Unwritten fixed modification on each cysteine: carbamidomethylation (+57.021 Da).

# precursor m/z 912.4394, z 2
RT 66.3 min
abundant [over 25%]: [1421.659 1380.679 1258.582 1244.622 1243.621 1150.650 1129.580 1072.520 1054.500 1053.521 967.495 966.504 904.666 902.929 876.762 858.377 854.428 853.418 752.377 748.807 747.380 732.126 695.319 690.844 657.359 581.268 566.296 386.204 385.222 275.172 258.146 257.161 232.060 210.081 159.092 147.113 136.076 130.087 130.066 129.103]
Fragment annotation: [(147.113, "y1"), (275.172, "y2"), (566.296, "y4"), (752.377, "y5"), (853.418, "y6"), (966.504, "y7"), (1129.580, "y8"), (1243.621, "y9"), (1380.679, "y10"), (690.844, "y10^2"), (747.380, "y11^2"), (581.268, "b6"), (695.319, "b7"), (858.377, "b8"), (1072.520, "b10"), (1258.582, "b11"), (1421.659, "b12"), (129.103, "y1-H2O"), (130.087, "y1-NH3"), (257.161, "y2-H2O"), (258.146, "y2-NH3"), (385.222, "y3-H2O"), (386.204, "y3-NH3"), (1054.500, "b10-H2O"), (136.076, "Imm-Y"), (159.092, "Imm-W"), (1244.622, "y9 M+1")]
Plausible peptides:
#1 ASGN[Deamidated]IHNYLTWYQQK	95%
Chemical formula: C83H118N22O25
Calculated monoisotopic mass: 1822.8638 Da
Error: +0.2 ppm
Backbone bonds with an ion: 11 of 14
Source protein: LC protein (LC, A0A0C6EL31)
Taxon: Mus musculus
Precursor neutral mass: 1822.864 Da
Order not shown by the fragments: A1-N4

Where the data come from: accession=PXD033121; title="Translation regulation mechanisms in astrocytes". Organism of origin: Mus musculus. The sample was digested using trypsin. Spectra from Q Exactive HF, fragmentation method HCD.